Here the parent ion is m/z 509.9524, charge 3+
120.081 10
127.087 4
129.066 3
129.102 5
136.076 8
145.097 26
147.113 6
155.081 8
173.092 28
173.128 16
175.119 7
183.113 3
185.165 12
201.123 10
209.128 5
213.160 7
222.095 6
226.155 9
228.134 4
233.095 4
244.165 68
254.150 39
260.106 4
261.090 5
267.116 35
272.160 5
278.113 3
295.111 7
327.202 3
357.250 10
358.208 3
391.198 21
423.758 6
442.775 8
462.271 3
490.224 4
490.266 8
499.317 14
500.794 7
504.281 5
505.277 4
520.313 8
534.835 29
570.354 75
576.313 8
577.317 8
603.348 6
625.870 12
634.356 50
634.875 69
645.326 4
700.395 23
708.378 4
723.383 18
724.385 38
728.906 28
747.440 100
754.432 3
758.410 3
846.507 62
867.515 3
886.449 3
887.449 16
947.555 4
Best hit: AGMEAALLNVNLRR
Confidence in the match: 99%
Close rivals: none close
Modifications: none | Theoretical neutral mass: 1526.8351 Da | Backbone bonds with an ion: 8 of 13 | Species: Homo sapiens | Precursor neutral mass: 1526.835 Da
Peaks accounted for:
- y10 2+, 570.354
- y11 2+, 634.875
- y9 2+, 534.835
- y13 2+, 728.906
- y12 2+, 700.395
- y8 2+, 499.317
- y11-H2O 2+, 625.870
- y7 2+, 442.775
- y1, 175.119
- precursor-NH3 3+, 504.281
- b3, 260.106
- b2, 129.066
- internal LNV, 327.202
- y7-NH3, 867.515
- y6-NH3, 754.432

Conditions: The sample was taken from Homo sapiens. Sample details: strain: U2OS; material: cells; genotype: overexpression of TMEM55B-GFP; extract: GFP immunoprecipitation, gel bands. Enzyme: trypsin. Which instrument and fragmentation? Orbitrap Fusion Lumos and HCD.